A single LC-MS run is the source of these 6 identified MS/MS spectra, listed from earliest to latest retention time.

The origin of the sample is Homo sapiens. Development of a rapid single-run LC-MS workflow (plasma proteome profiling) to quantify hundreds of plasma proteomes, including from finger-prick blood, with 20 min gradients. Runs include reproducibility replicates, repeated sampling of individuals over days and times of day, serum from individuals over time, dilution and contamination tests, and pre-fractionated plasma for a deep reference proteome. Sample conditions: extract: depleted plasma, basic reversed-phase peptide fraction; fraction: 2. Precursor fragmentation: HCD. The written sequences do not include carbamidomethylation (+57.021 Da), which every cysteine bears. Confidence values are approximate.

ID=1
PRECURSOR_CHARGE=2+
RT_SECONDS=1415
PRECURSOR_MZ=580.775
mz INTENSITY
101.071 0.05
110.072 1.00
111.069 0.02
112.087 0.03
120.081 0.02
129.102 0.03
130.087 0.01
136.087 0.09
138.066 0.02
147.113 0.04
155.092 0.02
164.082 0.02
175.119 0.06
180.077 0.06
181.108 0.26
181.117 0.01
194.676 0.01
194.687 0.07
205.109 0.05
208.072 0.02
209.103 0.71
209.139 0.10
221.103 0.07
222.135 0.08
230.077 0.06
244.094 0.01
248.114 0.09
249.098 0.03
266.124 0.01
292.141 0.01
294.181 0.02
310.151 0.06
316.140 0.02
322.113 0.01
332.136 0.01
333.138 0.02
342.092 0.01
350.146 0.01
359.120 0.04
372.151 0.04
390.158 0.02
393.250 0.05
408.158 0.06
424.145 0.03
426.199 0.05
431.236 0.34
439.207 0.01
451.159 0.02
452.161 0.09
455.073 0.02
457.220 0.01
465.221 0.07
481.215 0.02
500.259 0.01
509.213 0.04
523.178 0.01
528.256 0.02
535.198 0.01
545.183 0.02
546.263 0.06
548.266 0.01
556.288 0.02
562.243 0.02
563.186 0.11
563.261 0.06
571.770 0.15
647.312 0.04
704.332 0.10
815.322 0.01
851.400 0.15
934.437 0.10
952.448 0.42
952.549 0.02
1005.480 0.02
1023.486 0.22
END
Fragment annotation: 101.07 [imm(Q)], 110.07 [imm(H)], 112.09 [imm(R-NH3)], 120.08 [imm(F)], 175.12 [y1], 181.11 [a2], 209.10 [b2], 244.09 [N(deam)GA internal], 292.14 [b3-H2O], 310.15 [b3], 372.15 [N(deam)GAQ internal], 431.24 [y4], 439.21 [b4-H2O], 457.22 [b4], 546.26 [y5], 571.77 [parent-H2O(2+)], 647.31 [y6], 704.33 [y7], 851.40 [y8], 934.44 [y9-H2O], 952.45 [y9], 1005.48 [y10-H2O], 1023.49 [y10]
Potential peptides:
  HATFGTN(deam)GAQR - 99%
Modified residues: deamidation on N7
Backbone bonds with an ion: 8 of 10
Species: Homo sapiens
Order not fixed by the main ion series: G8-Q10

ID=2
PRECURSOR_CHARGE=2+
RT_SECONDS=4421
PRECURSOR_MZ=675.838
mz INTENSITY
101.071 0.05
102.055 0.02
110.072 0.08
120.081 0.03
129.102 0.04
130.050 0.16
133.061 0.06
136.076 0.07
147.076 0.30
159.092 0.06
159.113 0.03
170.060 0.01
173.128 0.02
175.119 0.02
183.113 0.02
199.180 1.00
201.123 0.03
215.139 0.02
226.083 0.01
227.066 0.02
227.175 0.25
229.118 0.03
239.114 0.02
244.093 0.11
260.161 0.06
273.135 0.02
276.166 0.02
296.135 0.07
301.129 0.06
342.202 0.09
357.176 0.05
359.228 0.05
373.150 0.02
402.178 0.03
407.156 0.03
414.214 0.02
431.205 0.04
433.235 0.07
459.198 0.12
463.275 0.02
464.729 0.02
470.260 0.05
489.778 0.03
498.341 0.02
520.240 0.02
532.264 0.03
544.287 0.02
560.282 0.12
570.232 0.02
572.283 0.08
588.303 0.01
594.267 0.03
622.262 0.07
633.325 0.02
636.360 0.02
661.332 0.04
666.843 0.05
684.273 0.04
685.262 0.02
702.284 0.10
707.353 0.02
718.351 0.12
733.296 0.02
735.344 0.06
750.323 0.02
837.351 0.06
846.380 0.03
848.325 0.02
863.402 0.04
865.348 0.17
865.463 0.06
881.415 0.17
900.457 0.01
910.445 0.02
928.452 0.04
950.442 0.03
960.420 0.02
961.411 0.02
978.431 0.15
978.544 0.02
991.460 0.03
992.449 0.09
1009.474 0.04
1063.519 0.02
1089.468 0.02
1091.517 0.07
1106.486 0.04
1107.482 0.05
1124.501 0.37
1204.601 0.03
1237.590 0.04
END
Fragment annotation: 101.07 [imm(Q)], 110.07 [imm(H)], 130.05 [y1-NH3], 136.08 [imm(Y)], 147.08 [y1], 199.18 [a2], 201.12 [ID-CO internal], 227.18 [b2], 229.12 [ID internal], 239.11 [TH internal], 244.09 [DQ internal], 260.16 [y2], 273.14 [HY-CO internal], 296.14 [GTH internal], 301.13 [HY internal], 342.20 [b3], 357.18 [IDQ internal], 402.18 [THY internal], 407.16 [DQY internal], 414.21 [HYL internal], 459.20 [YGTH internal], 464.73 [b8(2+)], 470.26 [b4], 520.24 [IDQY internal], 560.28 [y4], 633.33 [b5], 661.33 [y5], 718.35 [y6], 863.40 [y7-H2O], 881.42 [y7], 900.46 [a8], 910.45 [b8-H2O], 928.45 [b8], 991.46 [y8-H2O], 992.45 [y8-NH3], 1009.47 [y8], 1063.52 [a9], 1091.52 [b9], 1106.49 [y9-H2O], 1107.48 [y9-NH3], 1124.50 [y9], 1204.60 [b10], 1237.59 [y10]
Potential peptides:
  LIDQYGTHYLQ - 99%
Modified residues: none
Backbone bonds with an ion: 10 of 10
Species: Homo sapiens
Order not fixed by the main ion series: none

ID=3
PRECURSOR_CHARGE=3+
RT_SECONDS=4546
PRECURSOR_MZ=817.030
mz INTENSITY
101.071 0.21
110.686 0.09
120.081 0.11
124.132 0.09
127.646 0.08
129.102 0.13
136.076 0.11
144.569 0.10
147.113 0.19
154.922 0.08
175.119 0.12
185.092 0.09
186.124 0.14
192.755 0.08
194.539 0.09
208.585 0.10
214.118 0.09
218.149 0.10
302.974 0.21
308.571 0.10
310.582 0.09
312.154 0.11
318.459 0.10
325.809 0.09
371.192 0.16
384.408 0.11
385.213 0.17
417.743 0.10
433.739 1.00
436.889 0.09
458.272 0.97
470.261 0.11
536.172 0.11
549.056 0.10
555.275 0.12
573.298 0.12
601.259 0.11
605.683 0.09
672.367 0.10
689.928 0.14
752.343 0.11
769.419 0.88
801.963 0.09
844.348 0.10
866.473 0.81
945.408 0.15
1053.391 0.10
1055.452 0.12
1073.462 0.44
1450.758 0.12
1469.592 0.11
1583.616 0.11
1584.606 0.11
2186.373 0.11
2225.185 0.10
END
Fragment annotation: 101.07 [imm(Q)], 175.12 [y1], 186.12 [NV-CO internal], 214.12 [NV internal], 312.15 [PVD internal], 385.21 [y7(2+)], 433.74 [y8(2+)], 458.27 [y4], 573.30 [y5], 672.37 [y6], 769.42 [y7], 866.47 [y8], 1583.62 [b13], 1584.61 [b13 iso1]
Potential peptides:
  (ac)-QGVHCEINVDDCNPPVDPVSR - 90%
Modified residues: acetylation on the N-terminus
Backbone bonds with an ion: 6 of 20
Species: Homo sapiens
Order not fixed by the main ion series: Q1-N13, P18-S20

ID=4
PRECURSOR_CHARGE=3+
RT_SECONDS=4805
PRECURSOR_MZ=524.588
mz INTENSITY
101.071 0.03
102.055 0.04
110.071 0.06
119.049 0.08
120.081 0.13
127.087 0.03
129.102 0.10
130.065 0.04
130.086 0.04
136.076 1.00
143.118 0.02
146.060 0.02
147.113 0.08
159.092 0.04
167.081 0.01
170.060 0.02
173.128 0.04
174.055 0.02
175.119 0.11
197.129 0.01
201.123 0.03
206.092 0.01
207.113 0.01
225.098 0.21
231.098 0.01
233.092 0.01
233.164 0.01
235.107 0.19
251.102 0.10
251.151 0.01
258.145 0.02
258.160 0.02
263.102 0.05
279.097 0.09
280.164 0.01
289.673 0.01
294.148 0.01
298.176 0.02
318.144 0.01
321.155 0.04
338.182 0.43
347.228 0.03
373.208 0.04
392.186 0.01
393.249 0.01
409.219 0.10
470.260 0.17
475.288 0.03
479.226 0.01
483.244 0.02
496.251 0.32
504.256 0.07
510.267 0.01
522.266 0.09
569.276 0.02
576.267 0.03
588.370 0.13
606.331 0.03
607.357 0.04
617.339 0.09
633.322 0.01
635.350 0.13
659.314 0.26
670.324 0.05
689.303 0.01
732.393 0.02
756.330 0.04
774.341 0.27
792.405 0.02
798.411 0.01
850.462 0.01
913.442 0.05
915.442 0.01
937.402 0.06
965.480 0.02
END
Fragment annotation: 110.07 [imm(H)], 136.08 [imm(Y)], 173.13 [SL-CO internal], 175.12 [y1], 201.12 [SL internal], 207.11 [AY-CO internal], 225.10 [b2], 233.09 [YS-H2O internal], 235.11 [AY internal], 251.10 [YS internal], 251.15 [HL internal], 279.10 [YD internal], 280.16 [LPS-H2O internal], 298.18 [LPS internal], 321.16 [y2-NH3], 338.18 [b3], 409.22 [y3], 479.23 [y4-NH3], 496.25 [y4], 504.26 [b5-H2O], 522.27 [b5], 576.27 [PSLYD internal], 607.36 [a6], 617.34 [b6-H2O], 635.35 [b6], 659.31 [y5], 756.33 [y6-H2O], 774.34 [y6], 798.41 [b7], 913.44 [b8], 937.40 [y7]
Potential peptides:
  SHLPSLYDYSAYR - 99%
Modified residues: none
Backbone bonds with an ion: 9 of 12
Species: Homo sapiens
Order not fixed by the main ion series: S1-H2, P4-S5, A11-Y12

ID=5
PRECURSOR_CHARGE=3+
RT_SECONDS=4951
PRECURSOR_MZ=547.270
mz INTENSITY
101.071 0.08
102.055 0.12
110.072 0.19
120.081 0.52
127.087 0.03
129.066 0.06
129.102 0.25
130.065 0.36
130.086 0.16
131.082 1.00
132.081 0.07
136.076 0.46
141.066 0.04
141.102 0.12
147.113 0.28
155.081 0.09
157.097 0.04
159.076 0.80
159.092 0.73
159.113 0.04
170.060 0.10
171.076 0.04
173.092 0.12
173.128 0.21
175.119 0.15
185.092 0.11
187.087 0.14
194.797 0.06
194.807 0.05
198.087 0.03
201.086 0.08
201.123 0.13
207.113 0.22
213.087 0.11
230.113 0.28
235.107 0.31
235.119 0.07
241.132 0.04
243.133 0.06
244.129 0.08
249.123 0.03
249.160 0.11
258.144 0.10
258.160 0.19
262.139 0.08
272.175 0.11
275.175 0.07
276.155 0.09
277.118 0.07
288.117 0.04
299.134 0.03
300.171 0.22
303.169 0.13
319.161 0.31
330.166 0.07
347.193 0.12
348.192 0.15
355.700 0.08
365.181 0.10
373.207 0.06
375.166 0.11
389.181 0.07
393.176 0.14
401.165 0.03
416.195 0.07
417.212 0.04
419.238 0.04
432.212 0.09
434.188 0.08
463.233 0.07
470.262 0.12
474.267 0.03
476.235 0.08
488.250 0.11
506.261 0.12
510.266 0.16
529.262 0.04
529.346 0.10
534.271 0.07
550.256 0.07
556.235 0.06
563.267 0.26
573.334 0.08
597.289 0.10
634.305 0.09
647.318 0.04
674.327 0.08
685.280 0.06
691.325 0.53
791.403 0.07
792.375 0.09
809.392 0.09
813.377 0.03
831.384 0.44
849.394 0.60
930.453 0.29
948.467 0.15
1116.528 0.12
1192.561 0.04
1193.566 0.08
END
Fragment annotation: 101.07 [GA-CO internal], 102.06 [imm(E)], 129.07 [GA internal], 129.10 [y1-H2O], 130.09 [y1-NH3], 131.08 [a2], 136.08 [imm(Y)], 141.07 [b2-H2O], 147.11 [y1], 157.10 [VG internal], 159.08 [b2], 159.09 [imm(W)], 173.09 [EA-CO internal], 201.09 [EA internal], 207.11 [AY-CO internal], 230.11 [b3], 235.11 [AY internal], 258.14 [y2-H2O], 272.18 [LW-CO internal], 276.16 [y2], 288.12 [ASE internal], 300.17 [LW internal], 330.17 [y3-NH3], 347.19 [y3], 348.19 [AYL internal], 365.18 [a4], 375.17 [b4-H2O], 393.18 [b4], 416.20 [y9-H2O(2+)], 463.23 [YLW internal], 476.24 [y4], 488.25 [b5-H2O], 506.26 [b5], 534.27 [AYLW internal], 563.27 [y5], 634.31 [y6], 674.33 [b6-H2O], 691.33 [y7], 791.40 [b7], 792.38 [y8], 831.38 [y9-H2O], 849.39 [y9], 930.45 [y10-H2O], 948.47 [y10], 1116.53 [y11-H2O]
Potential peptides:
  SAAYLWVGTGASEAEK - 99%
Modified residues: none
Backbone bonds with an ion: 14 of 15
Species: Homo sapiens
Order not fixed by the main ion series: S1-A2

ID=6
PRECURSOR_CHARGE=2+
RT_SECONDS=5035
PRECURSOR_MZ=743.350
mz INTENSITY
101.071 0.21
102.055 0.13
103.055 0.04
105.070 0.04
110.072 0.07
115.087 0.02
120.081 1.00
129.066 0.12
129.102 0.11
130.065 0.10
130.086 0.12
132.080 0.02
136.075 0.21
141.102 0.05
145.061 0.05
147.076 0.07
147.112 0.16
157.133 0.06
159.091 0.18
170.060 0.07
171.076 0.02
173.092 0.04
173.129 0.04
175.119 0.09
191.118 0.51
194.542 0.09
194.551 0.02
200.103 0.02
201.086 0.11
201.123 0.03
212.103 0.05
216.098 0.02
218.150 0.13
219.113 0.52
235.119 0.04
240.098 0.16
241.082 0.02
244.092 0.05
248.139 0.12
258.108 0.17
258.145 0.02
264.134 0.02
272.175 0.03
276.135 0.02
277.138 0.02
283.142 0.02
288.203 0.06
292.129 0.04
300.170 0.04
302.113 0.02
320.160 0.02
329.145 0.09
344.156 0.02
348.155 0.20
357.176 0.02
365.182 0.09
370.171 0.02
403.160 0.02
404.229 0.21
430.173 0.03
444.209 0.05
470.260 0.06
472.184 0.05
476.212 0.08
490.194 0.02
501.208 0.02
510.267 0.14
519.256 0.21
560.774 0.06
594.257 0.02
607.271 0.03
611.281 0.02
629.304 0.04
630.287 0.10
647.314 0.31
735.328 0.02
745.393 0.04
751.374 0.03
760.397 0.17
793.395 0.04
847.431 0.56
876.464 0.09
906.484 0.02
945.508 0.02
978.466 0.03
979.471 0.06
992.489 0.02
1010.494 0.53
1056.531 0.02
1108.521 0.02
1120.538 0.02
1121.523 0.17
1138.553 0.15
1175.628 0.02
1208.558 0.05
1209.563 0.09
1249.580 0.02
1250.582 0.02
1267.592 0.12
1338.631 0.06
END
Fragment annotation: 101.07 [imm(Q)], 102.06 [imm(E)], 120.08 [imm(F)], 129.10 [y1-H2O], 130.09 [y1-NH3], 136.08 [imm(Y)], 147.11 [y1], 159.09 [imm(W)], 173.09 [AE-CO internal], 191.12 [a2], 201.09 [AE internal], 201.12 [y2-NH3], 216.10 [QD-CO internal], 218.15 [y2], 219.11 [b2], 240.10 [EQ-H2O internal], 244.09 [QD internal], 258.11 [EQ internal], 264.13 [QY-CO internal], 292.13 [QY internal], 302.11 [DW internal], 320.16 [a3], 329.15 [AEQ internal], 348.16 [b3], 357.18 [IQD internal], 404.23 [y3], 430.17 [QDW internal], 444.21 [SIQD internal], 476.21 [b4], 501.21 [QDWA internal], 519.26 [y4], 560.77 [y9-H2O(2+)], 629.30 [y5-H2O], 630.29 [y5-NH3], 647.31 [y5], 760.40 [y6], 847.43 [y7], 992.49 [y8-H2O], 1010.49 [y8], 1120.54 [y9-H2O], 1121.52 [y9-NH3], 1138.55 [y9], 1249.58 [y10-H2O], 1250.58 [y10-H2O iso1], 1267.59 [y10], 1338.63 [y11]
Potential peptides:
  FAEQYSIQDWAK - 99%
Modified residues: none
Backbone bonds with an ion: 11 of 11
Species: Homo sapiens
Order not fixed by the main ion series: none